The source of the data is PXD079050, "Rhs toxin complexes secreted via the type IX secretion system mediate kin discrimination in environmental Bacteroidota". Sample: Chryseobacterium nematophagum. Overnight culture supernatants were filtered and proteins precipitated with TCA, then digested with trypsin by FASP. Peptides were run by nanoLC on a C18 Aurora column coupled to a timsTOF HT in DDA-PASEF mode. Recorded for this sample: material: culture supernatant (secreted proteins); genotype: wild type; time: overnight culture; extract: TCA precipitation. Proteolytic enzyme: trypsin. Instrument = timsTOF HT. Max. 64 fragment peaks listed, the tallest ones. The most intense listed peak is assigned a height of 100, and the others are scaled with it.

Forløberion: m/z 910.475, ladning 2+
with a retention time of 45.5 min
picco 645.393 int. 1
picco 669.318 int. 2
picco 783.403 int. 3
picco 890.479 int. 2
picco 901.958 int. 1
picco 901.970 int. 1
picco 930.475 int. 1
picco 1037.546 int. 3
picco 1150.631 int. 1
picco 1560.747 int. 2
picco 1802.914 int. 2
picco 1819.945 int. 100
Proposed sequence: KYSYQIFNMSGQIIK [probable, 90%]
PTMs: none; Intensity explained: 96%; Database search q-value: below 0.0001; Measured neutral mass: 1818.935 Da
Interpreted peaks:
645.393,y(6)
890.479,y(8) +NM
1037.546,y(9) +F
1150.631,y(10) +I
783.403,b(6)
930.475,b(7) +F
1560.747,b(13)
901.958,p-NH3²⁺
1819.945,p